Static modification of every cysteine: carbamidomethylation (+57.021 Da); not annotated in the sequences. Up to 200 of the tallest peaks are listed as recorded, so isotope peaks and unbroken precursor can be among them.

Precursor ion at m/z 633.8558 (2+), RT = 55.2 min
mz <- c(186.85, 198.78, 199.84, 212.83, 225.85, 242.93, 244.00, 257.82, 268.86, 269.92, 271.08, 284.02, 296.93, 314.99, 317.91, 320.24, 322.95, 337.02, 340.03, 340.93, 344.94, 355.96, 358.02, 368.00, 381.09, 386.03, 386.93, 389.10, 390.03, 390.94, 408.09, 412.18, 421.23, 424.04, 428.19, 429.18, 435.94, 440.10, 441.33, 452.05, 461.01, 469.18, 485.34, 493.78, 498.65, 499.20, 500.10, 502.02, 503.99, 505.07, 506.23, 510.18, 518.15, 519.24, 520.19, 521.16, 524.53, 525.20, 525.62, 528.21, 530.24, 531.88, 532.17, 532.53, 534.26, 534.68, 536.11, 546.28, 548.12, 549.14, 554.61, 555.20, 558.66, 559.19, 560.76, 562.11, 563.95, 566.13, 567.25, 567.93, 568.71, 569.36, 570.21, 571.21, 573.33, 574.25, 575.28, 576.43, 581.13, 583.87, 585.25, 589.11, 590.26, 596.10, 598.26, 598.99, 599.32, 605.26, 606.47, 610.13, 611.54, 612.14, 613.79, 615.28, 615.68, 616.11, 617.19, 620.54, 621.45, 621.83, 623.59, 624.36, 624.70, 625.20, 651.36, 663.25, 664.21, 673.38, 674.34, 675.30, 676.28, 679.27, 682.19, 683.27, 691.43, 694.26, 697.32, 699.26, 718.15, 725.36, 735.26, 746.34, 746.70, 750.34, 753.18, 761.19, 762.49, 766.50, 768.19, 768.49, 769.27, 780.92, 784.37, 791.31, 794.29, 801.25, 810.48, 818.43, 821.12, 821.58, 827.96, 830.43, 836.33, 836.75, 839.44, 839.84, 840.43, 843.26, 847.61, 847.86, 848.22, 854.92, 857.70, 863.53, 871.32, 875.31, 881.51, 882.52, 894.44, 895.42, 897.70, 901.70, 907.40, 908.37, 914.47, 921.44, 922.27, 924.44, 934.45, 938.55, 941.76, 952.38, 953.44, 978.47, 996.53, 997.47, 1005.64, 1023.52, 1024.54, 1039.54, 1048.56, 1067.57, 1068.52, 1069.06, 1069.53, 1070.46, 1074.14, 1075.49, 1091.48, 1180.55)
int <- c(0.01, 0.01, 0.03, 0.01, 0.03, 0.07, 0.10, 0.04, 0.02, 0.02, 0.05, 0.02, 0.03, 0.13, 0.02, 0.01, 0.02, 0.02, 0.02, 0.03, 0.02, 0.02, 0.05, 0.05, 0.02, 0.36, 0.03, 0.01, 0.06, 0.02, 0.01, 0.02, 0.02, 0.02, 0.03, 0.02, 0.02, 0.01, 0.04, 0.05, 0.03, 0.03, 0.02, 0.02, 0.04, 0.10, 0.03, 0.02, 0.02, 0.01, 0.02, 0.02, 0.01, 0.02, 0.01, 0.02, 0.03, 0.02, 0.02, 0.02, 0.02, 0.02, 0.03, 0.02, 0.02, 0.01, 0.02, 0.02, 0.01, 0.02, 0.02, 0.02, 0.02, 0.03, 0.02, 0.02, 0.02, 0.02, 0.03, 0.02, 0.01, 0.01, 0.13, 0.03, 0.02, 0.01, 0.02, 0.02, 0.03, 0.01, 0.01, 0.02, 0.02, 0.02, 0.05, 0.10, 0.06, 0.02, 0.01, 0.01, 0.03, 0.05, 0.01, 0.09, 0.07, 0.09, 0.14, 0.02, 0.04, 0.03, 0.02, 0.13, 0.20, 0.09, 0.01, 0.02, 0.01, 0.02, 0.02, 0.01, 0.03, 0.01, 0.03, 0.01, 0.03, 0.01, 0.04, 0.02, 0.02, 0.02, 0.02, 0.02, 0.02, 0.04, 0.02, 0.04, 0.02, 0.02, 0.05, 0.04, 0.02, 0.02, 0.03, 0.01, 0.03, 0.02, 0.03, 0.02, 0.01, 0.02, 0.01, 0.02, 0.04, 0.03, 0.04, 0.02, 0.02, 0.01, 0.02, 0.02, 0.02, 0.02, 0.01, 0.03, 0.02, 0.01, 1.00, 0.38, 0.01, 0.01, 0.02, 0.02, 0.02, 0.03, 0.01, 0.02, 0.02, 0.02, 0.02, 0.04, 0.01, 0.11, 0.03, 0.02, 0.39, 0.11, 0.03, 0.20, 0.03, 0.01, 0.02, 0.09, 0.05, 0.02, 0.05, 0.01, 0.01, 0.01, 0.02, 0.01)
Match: AGAADPTLAALAPK (0.99)
Mods: none
Precursor error: -0.7 ppm
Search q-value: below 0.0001
Measured neutral mass: 1265.697 Da
Residues whose order the peaks leave open: A1-A3, T7-L8, P13-K14
Assigned peaks:
mz,ion
244.00,y2
271.08,b4
314.99,y3
358.02,a5
368.00,b5-H2O
386.03,b5
386.93,b5 isotope
428.19,y4
499.20,y5
500.10,y5 isotope
566.13,b7-H2O
570.21,y6
571.21,y6 isotope
624.70,prec-H2O++
697.32,b8
750.34,b9-H2O
768.19,b9
784.37,y8
839.44,b10
881.51,y9
882.52,y9 isotope
934.45,b11-H2O
952.38,b11
953.44,b11 isotope
978.47,y10-H2O
996.53,y10
997.47,y10 isotope
1023.52,b12
1024.54,b12 isotope
1067.57,y11
1068.52,y11 isotope

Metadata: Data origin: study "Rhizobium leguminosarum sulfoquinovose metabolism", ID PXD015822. The sample under study is from Rhizobium cf. leguminosarum. Whole-cell lysates in SDS buffer, acetone precipitation, urea/thiourea resuspension, TCEP reduction, chloroacetamide alkylation, overnight trypsin digestion, C18 StageTip cleanup; label-free DDA on LTQ Orbitrap Elite. Conditions of this sample: material: whole cell lysate; treatment: sulfoquinovose. Proteins were digested with trypsin. For these measurements the instrument was LTQ Orbitrap Elite and fragmentation was done by CID. MS2 resolution: low (0.5 m/z tolerance).